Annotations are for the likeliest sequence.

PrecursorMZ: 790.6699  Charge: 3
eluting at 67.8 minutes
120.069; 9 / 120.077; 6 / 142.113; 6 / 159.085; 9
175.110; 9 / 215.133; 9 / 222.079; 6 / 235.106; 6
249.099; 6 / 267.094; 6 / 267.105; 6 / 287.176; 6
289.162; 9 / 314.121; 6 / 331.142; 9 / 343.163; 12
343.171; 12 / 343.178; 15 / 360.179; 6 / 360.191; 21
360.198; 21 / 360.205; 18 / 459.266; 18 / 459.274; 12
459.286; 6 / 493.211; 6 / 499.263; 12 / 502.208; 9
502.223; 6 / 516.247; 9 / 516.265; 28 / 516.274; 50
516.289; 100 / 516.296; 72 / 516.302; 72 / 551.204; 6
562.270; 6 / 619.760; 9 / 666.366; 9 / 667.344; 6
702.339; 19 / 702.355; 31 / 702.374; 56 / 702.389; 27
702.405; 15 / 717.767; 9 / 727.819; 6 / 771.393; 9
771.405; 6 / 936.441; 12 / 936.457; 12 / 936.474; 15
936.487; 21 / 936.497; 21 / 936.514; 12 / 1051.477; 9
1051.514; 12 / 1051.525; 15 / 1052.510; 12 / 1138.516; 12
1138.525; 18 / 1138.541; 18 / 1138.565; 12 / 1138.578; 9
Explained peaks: 289.16 [y2], 331.14 [SWG internal], 343.17 [y3-NH3], 343.18 [y6-NH3 2+], 360.20 [y3], 459.27 [y4], 499.26 [y5-NH3], 502.22 [b9-H3PO4 2+], 516.29 [y5], 551.20 [b9 2+], 666.37 [b6], 702.37 [y6], 717.77 [b12 2+], 771.39 [y7-H2O], 936.47 [y8], 1051.48 [y9], 1138.53 [y10]
Candidate peptides: {"LTGKHET[Phospho]S[Phospho]SMSDFSWGVANR": "very low", "LTGKHET[Phospho]SS[Phospho]MSDFSWGVANR": "very low", "LTGKHETS[Phospho]S[Phospho]MSDFSWGVANR": "very low", "LT[Phospho]GKHETS[Phospho]SMSDFSWGVANR": "very low"}
Positional isomers that this scan does not fully resolve.

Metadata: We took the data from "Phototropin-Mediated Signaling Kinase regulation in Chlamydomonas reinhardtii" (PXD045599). Source organism: Chlamydomonas reinhardtii. Protein digestion was performed with trypsin. The mass spectrometer used for acquisition was TripleTOF 5600.